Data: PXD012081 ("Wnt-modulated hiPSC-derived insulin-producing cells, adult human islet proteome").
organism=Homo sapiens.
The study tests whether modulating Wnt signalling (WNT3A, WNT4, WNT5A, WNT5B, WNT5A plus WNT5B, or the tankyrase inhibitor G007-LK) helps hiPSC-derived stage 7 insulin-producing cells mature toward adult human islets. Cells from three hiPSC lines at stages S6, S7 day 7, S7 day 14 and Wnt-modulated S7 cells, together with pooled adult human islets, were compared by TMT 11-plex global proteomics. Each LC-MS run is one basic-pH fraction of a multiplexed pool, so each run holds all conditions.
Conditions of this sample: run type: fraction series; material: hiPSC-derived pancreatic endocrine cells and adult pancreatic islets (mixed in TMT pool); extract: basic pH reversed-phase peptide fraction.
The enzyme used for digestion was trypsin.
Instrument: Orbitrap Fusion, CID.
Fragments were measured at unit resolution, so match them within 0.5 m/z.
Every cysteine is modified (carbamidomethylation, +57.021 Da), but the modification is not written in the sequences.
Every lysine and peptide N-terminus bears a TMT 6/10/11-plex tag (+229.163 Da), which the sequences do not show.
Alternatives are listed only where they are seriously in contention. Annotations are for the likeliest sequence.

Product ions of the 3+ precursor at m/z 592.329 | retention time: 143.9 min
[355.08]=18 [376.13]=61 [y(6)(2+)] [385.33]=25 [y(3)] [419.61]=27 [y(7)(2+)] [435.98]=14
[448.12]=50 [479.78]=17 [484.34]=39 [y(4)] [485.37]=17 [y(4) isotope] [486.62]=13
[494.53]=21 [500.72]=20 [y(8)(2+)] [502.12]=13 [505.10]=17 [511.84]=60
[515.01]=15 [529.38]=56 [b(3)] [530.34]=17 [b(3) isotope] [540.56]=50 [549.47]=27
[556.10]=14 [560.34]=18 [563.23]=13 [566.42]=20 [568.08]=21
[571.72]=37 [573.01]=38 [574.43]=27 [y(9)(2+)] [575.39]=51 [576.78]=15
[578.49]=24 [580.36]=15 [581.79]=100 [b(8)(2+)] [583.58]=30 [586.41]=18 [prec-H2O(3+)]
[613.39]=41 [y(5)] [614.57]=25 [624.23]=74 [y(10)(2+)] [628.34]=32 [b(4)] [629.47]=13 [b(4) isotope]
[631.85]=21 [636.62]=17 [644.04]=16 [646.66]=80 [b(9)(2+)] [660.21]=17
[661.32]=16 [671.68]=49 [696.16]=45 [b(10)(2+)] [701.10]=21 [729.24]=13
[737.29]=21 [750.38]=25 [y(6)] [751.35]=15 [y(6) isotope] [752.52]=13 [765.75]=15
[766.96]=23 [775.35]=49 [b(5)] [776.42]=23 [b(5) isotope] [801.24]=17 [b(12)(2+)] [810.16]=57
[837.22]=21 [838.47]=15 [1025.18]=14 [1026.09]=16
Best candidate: LADVFYSHEVPLR
How sure: 99%
Also possible: none
Elemental formula: C80[13C]4H128N19[15N]O22
Share of listed intensity explained: 45%
Backbone bonds with an ion: 9 of 12
Protein: UDP-glucose:glycoprotein glucosyltransferase 2 (UGGT2, Q9NYU1)
Taxon: Homo sapiens